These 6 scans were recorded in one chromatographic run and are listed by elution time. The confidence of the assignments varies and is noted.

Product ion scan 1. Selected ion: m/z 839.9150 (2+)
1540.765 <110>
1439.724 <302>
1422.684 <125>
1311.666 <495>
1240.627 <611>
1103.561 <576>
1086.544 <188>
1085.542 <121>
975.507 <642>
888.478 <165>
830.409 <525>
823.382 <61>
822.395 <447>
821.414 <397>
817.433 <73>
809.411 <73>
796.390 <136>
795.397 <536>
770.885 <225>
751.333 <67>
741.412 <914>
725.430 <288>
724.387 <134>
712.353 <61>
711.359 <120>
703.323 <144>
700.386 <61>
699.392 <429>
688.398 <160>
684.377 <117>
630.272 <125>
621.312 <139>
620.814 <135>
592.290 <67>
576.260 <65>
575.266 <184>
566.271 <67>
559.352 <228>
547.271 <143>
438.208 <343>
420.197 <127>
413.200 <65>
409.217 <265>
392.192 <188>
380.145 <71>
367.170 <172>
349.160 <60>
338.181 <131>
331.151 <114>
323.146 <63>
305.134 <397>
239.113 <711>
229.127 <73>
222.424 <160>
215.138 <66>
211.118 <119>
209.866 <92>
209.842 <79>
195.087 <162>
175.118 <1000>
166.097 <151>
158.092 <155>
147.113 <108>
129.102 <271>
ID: HTQAHQSAEEASLLR picked at isotope +1, confident
Explained intensity: 58%; Bond coverage: 11 of 14; Precursor neutral mass: 1677.815 Da (M+1 peak); Order not fixed by the main ion series: A11-L14
Annotated peaks: y1 +R 175.118; y5 559.352; y6 +E 688.398; y7 +E 817.433; y7^2+ 409.217; y8 +A 888.478; y9 +S 975.507; y10 +Q 1103.561; y11 +H 1240.627; y11^2+ 620.814; y12 +A 1311.666; y13 +Q 1439.724; y14 +T 1540.765; y14^2+ 770.885; b2 +HT 239.113; b3 +Q 367.170; b4 +A 438.208; b5 +H 575.266; b6 +Q 703.323; y1-NH3 158.092; y10-H2O 1085.542; y10-NH3 1086.544; y13-NH3 1422.684; y13-H2O^2+ 711.359; b3-H2O 349.160; b4-H2O 420.197; b12-H2O^2+ 630.272; a2 211.118; a5 547.271; precursor-H2O^2+ 830.409; y11^2+ iso1 621.312

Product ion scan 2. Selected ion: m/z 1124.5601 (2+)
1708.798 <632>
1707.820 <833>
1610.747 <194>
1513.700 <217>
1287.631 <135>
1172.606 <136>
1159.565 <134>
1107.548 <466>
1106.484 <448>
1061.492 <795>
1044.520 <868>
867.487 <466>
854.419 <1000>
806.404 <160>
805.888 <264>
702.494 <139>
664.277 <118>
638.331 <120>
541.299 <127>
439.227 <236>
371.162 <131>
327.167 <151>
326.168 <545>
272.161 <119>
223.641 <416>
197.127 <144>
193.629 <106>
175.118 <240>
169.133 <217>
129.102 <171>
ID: SKPVEPPPEQN(+0.98)GSIVSQPNSR, possible; alternatively SKPVEPPPEQNGSIVSQPN(+0.98)SR, unlikely
Precursor neutral mass: 2247.106 Da
Annotated peaks under the best match: y1 +R 175.118; y11 1159.565; y12 +Q 1287.631; y14 +PE 1513.700; y15 +P 1610.747; y15^2+ 805.888; y16 +P 1707.820; y16^2+ 854.419; b5 541.299; int(PVE) 326.168

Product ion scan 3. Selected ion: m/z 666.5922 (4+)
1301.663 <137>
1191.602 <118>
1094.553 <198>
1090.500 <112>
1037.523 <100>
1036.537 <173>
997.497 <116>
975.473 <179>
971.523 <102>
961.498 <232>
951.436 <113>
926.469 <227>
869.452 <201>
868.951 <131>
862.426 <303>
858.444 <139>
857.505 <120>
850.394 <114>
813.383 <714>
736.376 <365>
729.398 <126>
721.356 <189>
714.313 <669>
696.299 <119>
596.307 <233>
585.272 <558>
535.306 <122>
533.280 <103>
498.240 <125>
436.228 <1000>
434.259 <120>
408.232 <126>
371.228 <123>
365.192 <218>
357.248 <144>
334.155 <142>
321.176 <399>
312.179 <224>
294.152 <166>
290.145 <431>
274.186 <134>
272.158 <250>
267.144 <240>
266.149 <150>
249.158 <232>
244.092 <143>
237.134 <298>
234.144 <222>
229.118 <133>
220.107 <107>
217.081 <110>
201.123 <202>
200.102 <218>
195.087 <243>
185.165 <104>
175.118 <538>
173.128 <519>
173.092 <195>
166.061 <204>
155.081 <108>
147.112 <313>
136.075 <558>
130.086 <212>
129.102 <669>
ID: HGVAAPPVELKDQEPPAIVESGEHR picked at isotope +1, confident
Explained intensity: 51%; Bond coverage: 18 of 24; Precursor neutral mass: 2662.340 Da (M+1 peak); Order not fixed by the main ion series: H1-G2, P7-V8, K11-E14, G22-E23
Annotated peaks: y1 +R 175.118; y2 +H 312.179; y4 +GE 498.240; y5 +S 585.272; y6 +E 714.313; y7 +V 813.383; y8 +I 926.469; y9 +A 997.497; y10 +P 1094.553; y11 +P 1191.602; y11^2+ 596.307; b2 +HG 195.087; b3 +V 294.152; b4 +A 365.192; b5 +A 436.228; b6 +P 533.280; b6^2+ 267.144; b8 +PV 729.398; b9 +E 858.444; b10 +L 971.523; b14^2+ 736.376; b17^2+ +PPA 868.951; y6-H2O 696.299; a5 408.232; int(VE-CO) 201.123; int(ES) 217.081; int(VE) 229.118; int(DQ) 244.092; int(APP) 266.149; int(ELK) 371.228; b17^2+ iso1 869.452

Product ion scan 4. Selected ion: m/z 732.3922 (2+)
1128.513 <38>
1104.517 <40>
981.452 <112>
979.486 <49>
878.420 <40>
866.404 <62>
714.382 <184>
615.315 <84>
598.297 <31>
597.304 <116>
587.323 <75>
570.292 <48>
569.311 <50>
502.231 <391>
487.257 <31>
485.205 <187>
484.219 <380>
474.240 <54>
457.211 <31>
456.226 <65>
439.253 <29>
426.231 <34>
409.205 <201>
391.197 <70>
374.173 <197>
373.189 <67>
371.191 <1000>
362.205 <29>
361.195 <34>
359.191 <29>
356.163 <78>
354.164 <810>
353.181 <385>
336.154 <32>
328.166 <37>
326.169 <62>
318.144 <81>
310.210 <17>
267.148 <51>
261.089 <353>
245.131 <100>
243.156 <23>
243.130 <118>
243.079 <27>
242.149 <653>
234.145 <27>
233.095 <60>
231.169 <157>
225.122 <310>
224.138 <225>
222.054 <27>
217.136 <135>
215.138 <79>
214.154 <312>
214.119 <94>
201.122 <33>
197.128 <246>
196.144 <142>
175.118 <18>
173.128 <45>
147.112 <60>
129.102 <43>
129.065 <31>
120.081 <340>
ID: unknown
Precursor neutral mass: 1462.770 Da

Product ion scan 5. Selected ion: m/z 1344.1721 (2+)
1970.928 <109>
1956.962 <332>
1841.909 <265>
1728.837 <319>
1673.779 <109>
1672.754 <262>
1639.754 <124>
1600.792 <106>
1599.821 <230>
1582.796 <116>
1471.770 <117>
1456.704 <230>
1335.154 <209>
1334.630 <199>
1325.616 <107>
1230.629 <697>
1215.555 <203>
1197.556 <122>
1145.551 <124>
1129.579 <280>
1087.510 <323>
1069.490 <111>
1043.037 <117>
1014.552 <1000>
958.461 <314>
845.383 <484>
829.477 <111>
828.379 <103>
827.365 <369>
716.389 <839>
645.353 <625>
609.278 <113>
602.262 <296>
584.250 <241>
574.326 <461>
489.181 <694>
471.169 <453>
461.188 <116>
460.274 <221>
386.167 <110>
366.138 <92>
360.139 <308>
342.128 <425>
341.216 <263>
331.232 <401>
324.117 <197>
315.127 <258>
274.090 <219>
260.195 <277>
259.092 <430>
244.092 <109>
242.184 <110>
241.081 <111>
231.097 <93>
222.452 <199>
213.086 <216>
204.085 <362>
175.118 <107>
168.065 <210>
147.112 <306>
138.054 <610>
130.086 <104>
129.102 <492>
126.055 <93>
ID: ETEEIKDLEQQLTDGQIAANEALK picked at isotope +1, confident
Explained intensity: 74%; Bond coverage: 19 of 23; Precursor neutral mass: 2686.330 Da (M+1 peak); Order not fixed by the main ion series: E1-T2, Q11-L12, G15-Q16, A19-N20
Annotated peaks: y1 +K 147.112; y2 +L 260.195; y3 +A 331.232; y4 +E 460.274; y6 +AN 645.353; y7 +A 716.389; y8 +I 829.477; y10 +GQ 1014.552; y11 +D 1129.579; y12 +T 1230.629; y14 +QL 1471.770; y15 +Q 1599.821; y18 +DLE 1956.962; y19^2+ +K 1043.037; b2 +ET 231.097; b3 +E 360.139; b4 +E 489.181; b5 +I 602.262; b7 +KD 845.383; b8 +L 958.461; b9 +E 1087.510; b10 +Q 1215.555; b12 +QL 1456.704; b17 1970.928; y1-H2O 129.102; y1-NH3 130.086; y2-H2O 242.184; y15-NH3 1582.796; b2-H2O 213.086; b3-H2O 342.128; b4-H2O 471.169; b5-H2O 584.250; b7-H2O 827.365; b9-H2O 1069.490; b10-H2O 1197.556; b11-H2O 1325.616; b14-NH3^2+ 828.379; a4 461.188; precursor-NH3^2+ 1335.154; int(EE-H2O) 241.081; int(NE) 244.092; int(EE) 259.092; int(ANE) 315.127; int(EQQ) 386.167

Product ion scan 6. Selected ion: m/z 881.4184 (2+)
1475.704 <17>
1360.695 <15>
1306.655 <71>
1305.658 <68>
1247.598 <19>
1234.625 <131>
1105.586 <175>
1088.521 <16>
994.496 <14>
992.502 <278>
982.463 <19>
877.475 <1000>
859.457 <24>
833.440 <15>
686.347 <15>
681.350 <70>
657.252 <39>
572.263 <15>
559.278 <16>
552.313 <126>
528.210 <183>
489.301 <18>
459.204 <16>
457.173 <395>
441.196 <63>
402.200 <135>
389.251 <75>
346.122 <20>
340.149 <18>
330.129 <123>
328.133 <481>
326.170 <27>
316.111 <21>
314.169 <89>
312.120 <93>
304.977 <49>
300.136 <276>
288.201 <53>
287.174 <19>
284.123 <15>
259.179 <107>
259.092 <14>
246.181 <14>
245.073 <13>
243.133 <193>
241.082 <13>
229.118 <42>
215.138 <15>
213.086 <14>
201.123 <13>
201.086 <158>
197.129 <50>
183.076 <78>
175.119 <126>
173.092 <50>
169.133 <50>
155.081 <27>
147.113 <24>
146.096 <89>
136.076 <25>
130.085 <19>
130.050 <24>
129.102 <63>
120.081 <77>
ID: C(+39.99)AIEAELDPVEYTLR, likely
Precursor neutral mass: 1760.822 Da
Annotated peaks: y1 +R 175.119; y2 +L 288.201; y3 +T 389.251; y4 +Y 552.313; y5 +E 681.350; y7 +PV 877.475; y8 +D 992.502; y9 +L 1105.586; y10 +E 1234.625; y11 +A 1305.658; b3 +C(+39.99)AI 328.133; b4 +E 457.173; b5 +A 528.210; b6 +E 657.252; y7-H2O 859.457; a3 300.136; int(PV-CO) 169.133; int(EA-CO) 173.092; int(EA-H2O) 183.076; int(PV) 197.129; int(EA) 201.086; int(LD-CO) 201.123; int(DP) 213.086; int(TL) 215.138; int(LD) 229.118; int(IE) 243.133; int(EAE-H2O) 312.120; int(AIE) 314.169; int(LDP) 326.170; int(EAE) 330.129; int(DPVE) 441.196; Imm-Y 136.076; y11 iso1 1306.655

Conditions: Material from Mus musculus was analysed. The sample: material: male germ cells; fraction: fraction 1. Digested with trypsin. Instrument: Q Exactive HF, HCD.